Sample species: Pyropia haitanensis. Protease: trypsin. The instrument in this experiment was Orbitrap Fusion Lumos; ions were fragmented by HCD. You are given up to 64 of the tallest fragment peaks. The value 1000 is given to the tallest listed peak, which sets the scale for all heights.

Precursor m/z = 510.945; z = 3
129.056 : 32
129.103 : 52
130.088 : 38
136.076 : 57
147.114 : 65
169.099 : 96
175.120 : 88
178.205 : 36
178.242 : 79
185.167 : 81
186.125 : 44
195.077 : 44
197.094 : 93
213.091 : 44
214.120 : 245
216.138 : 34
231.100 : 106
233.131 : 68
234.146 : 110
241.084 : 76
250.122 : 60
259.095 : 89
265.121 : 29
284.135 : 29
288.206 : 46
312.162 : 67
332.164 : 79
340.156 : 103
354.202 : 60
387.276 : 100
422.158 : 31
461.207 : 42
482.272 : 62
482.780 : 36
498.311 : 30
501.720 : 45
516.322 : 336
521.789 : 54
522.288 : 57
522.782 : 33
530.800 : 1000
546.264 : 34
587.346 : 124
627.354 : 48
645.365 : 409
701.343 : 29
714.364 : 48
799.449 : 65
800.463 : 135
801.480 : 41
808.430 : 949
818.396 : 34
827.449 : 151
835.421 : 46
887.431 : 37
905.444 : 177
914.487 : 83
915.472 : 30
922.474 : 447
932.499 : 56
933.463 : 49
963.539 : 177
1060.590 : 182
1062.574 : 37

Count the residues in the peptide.
A total of 13 residues.

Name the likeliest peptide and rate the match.
1. EEVLPYERPALSK, probability 99%

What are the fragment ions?
530.80 is y9(2+) | 1060.59 is y9 | 963.54 is y8 | 800.46 is y7 | 587.35 is y10(2+) | 234.15 is y2 | 231.10 is a2 | 340.16 is b3-18 | 259.10 is b2 | 241.08 is b2-18 | 147.11 is y1 | 482.27 is y8(2+) | 136.08 is imm(Y) | 522.29 is y9-17(2+) | 521.79 is y9-18(2+) | 129.10 is y1-18 | 714.36 is PYERPA internal | 130.09 is y1-17 | 216.14 is y2-18